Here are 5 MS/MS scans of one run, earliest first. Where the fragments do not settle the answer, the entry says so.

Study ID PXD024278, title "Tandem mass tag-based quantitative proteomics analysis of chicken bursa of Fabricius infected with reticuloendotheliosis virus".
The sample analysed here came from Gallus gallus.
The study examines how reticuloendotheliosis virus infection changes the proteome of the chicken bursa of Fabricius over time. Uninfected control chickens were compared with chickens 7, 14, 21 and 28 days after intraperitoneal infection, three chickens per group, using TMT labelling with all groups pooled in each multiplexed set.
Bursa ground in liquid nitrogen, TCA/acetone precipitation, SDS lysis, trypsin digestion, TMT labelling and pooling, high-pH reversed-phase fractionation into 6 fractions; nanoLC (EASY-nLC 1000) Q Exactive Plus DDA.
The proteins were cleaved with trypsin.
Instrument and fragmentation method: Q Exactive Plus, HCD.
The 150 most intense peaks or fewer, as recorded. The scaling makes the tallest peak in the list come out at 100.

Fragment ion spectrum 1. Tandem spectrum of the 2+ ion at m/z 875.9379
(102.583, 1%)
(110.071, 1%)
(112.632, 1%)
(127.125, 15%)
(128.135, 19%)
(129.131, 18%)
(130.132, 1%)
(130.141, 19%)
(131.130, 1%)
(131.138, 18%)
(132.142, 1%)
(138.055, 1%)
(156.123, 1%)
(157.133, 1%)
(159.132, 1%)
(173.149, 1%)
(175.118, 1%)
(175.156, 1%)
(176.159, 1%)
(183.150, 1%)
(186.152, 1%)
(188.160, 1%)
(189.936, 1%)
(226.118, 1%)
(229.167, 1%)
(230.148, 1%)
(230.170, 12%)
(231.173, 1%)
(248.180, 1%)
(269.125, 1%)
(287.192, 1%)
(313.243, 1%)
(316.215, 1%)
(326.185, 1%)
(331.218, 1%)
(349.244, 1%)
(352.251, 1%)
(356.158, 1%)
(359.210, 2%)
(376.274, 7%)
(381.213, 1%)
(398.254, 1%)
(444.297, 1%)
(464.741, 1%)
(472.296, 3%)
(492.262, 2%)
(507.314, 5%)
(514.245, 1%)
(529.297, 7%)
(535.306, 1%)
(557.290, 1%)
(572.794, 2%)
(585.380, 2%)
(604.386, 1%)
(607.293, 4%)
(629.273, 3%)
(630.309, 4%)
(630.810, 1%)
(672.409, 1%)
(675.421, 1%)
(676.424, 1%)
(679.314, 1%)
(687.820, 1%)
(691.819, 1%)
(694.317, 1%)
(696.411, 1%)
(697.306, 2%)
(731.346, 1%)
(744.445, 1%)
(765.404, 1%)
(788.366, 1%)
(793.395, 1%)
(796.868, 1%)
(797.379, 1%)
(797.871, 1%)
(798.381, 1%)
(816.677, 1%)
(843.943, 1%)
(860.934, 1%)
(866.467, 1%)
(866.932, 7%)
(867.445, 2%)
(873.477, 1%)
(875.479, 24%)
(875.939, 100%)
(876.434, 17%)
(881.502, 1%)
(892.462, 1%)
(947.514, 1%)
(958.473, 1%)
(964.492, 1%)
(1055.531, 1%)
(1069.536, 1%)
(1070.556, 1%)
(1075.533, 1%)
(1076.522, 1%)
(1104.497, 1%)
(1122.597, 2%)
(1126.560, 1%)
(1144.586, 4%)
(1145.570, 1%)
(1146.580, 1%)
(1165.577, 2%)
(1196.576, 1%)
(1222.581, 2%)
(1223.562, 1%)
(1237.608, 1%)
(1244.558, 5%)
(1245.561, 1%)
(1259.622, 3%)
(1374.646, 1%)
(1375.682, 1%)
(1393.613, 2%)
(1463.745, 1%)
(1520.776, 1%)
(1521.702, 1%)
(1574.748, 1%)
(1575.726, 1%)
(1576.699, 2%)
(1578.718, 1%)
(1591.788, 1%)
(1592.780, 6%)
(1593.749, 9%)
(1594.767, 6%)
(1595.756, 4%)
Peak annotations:
376.27: y1 +K(tmt)
507.31: y2 +M
731.35: y4 +SD(na)
958.47: y6 +VQ
1144.59: y8 +SV
572.79: y8++
1259.62: y9 +D
630.31: y9++
1374.65: y10 +D
687.82: y10++
492.26: b2 +(tmt)-FD
607.29: b3 +D
694.32: b4 +S
793.40: b5 +V
892.46: b6 +V
1244.56: b9 +QSD(na)
1126.56: y8-H2O
679.31: y10-NH3++
349.24: a1
866.93: p-H2O++
875.94: p++
230.17: whole tag
127.13: tag reporter
128.14: tag reporter
129.13: tag reporter
130.13: tag reporter
130.14: tag reporter
131.13: tag reporter
131.14: tag reporter
132.14: tag reporter 13C
231.17: whole tag 13C
630.81: y9++ 13C
876.43: p++ 13C
1245.56: b9 13C
Top candidate: (tmt)-FDDSVVQSDMK(tmt) and a sodium ion in place of a proton (+21.982 Da), position not fixed by the fragments
Estimated probability: 90%
Organism: Gallus gallus

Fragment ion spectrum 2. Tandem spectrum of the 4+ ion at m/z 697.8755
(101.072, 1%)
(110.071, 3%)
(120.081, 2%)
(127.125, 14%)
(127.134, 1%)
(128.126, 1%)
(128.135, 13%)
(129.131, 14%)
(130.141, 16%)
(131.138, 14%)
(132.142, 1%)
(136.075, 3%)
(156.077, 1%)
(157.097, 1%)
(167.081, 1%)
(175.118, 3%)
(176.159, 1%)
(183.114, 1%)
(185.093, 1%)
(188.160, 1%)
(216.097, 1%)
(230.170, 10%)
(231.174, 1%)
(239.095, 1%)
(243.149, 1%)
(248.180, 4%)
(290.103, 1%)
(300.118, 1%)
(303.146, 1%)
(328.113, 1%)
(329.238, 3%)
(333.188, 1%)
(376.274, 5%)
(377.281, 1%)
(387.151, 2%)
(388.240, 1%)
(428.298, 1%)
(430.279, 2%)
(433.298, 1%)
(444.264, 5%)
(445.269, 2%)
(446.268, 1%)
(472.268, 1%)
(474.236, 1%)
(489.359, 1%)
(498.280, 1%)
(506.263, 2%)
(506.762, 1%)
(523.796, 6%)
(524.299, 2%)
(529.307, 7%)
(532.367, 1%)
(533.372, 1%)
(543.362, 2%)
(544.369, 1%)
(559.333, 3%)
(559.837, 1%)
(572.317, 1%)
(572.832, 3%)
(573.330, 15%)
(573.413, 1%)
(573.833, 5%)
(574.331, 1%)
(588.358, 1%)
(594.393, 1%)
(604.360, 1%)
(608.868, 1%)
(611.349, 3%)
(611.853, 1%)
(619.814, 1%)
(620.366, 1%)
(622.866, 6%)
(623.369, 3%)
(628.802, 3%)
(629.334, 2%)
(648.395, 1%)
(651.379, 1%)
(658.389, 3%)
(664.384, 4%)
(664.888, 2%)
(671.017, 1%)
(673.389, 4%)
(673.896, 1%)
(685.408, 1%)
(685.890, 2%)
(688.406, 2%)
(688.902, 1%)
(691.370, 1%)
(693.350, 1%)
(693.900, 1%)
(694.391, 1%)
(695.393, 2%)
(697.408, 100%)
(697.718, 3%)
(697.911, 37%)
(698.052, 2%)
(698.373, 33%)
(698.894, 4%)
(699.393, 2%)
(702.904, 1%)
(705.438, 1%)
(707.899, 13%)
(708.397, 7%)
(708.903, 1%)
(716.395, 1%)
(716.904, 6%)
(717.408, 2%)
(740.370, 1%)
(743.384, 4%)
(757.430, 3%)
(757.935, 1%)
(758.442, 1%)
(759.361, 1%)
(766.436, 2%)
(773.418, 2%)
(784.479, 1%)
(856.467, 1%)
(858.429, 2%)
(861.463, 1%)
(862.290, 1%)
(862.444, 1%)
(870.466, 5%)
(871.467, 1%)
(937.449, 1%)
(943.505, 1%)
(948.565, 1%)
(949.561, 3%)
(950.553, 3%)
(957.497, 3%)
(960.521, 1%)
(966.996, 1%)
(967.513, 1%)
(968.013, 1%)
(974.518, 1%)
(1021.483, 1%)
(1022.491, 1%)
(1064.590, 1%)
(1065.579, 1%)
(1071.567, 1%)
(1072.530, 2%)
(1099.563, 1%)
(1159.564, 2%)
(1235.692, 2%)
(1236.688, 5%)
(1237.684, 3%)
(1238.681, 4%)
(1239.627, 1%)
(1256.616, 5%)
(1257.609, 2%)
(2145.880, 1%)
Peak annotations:
175.12: y1 +R
430.28: y4 +AAL
543.36: y5 +I
658.39: y6 +D
773.42: y7 +D
870.47: y8 +P
957.50: y9 +S
1072.53: y10 +D
1159.56: y11 +S
1256.62: y12 +P
628.80: y12++
474.24: b2 +(tmt)-ED
523.80: b6++
573.33: b7++ +V
622.87: b8++ +V
673.39: b9++ +T
716.90: b10++ +S
766.44: b11++ +V
619.81: y12-H2O++
862.44: y17-H2O++
664.38: b9-H2O++
707.90: b10-H2O++
757.43: b11-H2O++
216.10: internal GTG
300.12: internal PSD
328.11: internal PDD
387.15: internal PSDS
230.17: whole tag
127.13: tag reporter
127.13: tag reporter
128.13: tag reporter
128.14: tag reporter
129.13: tag reporter
130.14: tag reporter
131.14: tag reporter
132.14: tag reporter 13C
231.17: whole tag 13C
524.30: b6++ 13C
544.37: y5 13C
573.83: b7++ 13C
574.33: b7++ 13C2
623.37: b8++ 13C
664.89: b9-H2O++ 13C
673.90: b9++ 13C
708.40: b10-H2O++ 13C
708.90: b10-H2O++ 13C2
717.41: b10++ 13C
757.94: b11-H2O++ 13C
758.44: b11-H2O++ 13C2
871.47: y8 13C
1257.61: y12 13C
Top candidate: (tmt)-EDK(tmt)GTGVVTSVPSDSPDDIAALR with an M+1 precursor
Estimated probability: 99%
Organism: Gallus gallus

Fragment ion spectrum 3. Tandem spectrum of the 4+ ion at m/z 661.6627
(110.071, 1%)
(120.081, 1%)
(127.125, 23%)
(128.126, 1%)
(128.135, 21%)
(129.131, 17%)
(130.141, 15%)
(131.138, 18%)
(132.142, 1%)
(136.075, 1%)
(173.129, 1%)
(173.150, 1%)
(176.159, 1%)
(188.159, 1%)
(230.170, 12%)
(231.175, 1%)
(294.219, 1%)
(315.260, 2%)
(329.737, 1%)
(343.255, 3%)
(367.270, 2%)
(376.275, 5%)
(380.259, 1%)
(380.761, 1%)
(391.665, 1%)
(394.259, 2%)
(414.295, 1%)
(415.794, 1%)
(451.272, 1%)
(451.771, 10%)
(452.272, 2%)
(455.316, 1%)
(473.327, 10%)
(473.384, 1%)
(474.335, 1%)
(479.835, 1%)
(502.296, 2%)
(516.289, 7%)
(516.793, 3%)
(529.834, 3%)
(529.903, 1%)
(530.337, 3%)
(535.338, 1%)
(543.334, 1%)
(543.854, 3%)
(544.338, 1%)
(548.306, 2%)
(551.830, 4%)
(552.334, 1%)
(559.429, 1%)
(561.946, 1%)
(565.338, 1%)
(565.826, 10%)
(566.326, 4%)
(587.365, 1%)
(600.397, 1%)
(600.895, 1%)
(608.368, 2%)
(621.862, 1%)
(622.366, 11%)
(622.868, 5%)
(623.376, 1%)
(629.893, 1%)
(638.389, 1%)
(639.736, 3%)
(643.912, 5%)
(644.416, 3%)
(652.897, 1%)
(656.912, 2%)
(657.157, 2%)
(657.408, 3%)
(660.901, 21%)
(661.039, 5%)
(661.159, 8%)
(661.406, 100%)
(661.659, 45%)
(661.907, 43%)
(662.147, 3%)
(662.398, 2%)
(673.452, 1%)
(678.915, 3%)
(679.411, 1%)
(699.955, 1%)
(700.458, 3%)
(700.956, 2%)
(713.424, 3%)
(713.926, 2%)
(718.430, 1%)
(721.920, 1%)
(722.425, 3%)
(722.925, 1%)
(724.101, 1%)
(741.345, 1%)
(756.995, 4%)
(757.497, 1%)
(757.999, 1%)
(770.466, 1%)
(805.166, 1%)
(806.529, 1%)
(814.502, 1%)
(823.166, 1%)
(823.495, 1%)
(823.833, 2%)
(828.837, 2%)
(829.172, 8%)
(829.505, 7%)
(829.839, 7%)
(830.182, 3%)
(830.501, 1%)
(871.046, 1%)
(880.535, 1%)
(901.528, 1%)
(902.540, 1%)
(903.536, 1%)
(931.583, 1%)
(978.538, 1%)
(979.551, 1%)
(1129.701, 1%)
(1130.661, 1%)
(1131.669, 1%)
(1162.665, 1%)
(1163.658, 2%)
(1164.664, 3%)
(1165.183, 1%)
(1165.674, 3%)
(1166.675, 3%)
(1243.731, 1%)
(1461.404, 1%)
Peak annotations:
376.28: y1 +K(tmt)
473.33: y2 +P
415.79: y3++ +K(tmt)
479.84: y4++ +Q
543.85: y5++ +Q
600.40: y6++ +I
643.91: y7++ +S
700.46: y8++ +I
757.00: y9++ +L
806.53: y10++ +V
871.05: y11++ +E
294.22: b1++ +(tmt)-K(tmt)
329.74: b2++ +A
394.26: b3++ +E
902.54: b4 +D
451.77: b4++
516.29: b5++ +E
1130.66: b6 +V
565.83: b6++
1243.73: b7 +L
622.37: b7++
678.92: b8++ +I
722.43: b9++ +S
724.10: b13+++
455.32: y2-H2O
535.34: y5-NH3++
770.47: b3-NH3
713.42: b9-H2O++
559.43: a1
656.91: p-H2O++++
657.16: p-NH3++++
230.17: whole tag
127.13: tag reporter
128.13: tag reporter
128.14: tag reporter
129.13: tag reporter
130.14: tag reporter
131.14: tag reporter
132.14: tag reporter 13C
231.18: whole tag 13C
452.27: b4++ 13C
516.79: b5++ 13C
566.33: b6++ 13C
600.90: y6++ 13C
622.87: b7++ 13C
644.42: y7++ 13C
657.41: p-NH3++++ 13C
679.41: b8++ 13C
700.96: y8++ 13C
713.93: b9-H2O++ 13C
722.93: b9++ 13C
757.50: y9++ 13C
758.00: y9++ 13C2
903.54: b4 13C
1131.67: b6 13C
Top candidate: (tmt)-K(tmt)AEDEVLISIQQK(tmt)PK(tmt) with an M+1 precursor
Estimated probability: 99%
Organism: Gallus gallus

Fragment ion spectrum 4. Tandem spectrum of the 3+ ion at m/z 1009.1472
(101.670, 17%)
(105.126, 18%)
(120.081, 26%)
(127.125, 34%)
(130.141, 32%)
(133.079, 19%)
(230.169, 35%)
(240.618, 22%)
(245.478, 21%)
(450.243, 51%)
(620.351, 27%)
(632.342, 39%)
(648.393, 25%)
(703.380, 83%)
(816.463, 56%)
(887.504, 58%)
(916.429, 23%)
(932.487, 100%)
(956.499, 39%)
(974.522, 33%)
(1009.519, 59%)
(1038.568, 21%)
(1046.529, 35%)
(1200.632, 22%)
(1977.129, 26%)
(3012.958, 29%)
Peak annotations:
450.24: y4
620.35: y6 +GI
932.49: y9 +PNT
1046.53: y10 +N
632.34: b4
703.38: b5 +A
816.46: b6 +L
887.50: b7 +A
974.52: b8 +S
120.08: imm. F
230.17: whole tag
127.13: tag reporter
130.14: tag reporter
Top candidate: (tmt)-SVSEALASFN(deam)GNQEEADNPNTGIGAFR
Estimated probability: 70%
Close rivals: (tmt)-SVSEALASFNGN(deam)QEEADNPNTGIGAFR, 15%; other, 15%
Organism: Gallus gallus

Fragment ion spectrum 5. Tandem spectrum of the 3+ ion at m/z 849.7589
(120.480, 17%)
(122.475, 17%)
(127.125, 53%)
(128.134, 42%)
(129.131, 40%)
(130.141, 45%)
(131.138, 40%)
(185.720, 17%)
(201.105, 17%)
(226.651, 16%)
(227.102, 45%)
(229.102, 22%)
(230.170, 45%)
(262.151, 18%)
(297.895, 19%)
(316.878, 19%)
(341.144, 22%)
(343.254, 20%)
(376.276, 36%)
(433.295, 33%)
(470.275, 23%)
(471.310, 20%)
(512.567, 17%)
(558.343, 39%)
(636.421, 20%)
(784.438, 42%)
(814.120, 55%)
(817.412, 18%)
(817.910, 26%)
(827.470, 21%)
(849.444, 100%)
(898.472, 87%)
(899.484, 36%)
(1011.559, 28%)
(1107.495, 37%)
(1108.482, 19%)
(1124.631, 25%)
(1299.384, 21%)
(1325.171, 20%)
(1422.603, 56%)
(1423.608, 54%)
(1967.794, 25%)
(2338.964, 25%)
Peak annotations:
262.15: y2 +SR
1107.50: y9
1422.60: y12 +PMS
343.25: b1 +(tmt)-L
471.31: b2 +Q
558.34: b3 +S
784.44: b5 +PE
898.47: b6 +N
1011.56: b7 +L
1124.63: b8 +L
341.14: internal PEN
230.17: whole tag
127.13: tag reporter
128.13: tag reporter
129.13: tag reporter
130.14: tag reporter
131.14: tag reporter
1423.61: y12 13C
Top candidate: (tmt)-LQSPENLLPMSPEEFDEVSR with an M+1 precursor
Estimated probability: 90%